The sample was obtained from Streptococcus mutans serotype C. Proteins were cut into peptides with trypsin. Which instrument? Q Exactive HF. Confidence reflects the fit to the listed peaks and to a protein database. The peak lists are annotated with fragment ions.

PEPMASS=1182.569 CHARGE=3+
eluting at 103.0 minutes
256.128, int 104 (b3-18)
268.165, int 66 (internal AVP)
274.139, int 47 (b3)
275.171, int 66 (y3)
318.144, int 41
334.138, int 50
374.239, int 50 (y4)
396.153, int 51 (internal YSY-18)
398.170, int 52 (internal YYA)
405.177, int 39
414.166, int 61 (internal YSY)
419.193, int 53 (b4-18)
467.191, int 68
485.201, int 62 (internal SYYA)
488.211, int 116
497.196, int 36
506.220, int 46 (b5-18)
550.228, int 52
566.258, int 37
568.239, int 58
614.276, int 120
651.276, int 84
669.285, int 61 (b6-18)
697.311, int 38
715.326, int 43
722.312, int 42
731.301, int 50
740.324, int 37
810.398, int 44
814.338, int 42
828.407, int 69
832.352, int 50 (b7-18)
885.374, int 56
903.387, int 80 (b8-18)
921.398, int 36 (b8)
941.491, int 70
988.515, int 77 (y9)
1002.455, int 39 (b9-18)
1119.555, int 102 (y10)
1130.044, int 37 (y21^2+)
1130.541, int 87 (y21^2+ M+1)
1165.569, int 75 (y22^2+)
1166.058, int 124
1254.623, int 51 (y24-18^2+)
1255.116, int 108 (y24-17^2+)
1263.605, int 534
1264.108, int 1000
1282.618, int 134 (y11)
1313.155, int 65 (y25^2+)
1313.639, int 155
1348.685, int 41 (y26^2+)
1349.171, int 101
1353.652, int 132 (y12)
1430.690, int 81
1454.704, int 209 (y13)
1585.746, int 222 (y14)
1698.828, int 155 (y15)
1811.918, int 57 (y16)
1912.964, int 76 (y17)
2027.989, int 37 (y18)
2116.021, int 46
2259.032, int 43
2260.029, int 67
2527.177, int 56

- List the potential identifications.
  TATYSYYAVPVAGSSDTLLMTAYMTNRNEVAGK
Confidence: near certain
Runners-up: none

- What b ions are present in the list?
  b3 and b8.

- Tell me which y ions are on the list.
  y3, y4, y9, y10, y11, y12, y13, y14, y15, y16, y17, y18, y21, y22, y25 and y26.

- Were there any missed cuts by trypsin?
  Missed sites: 1, after R27.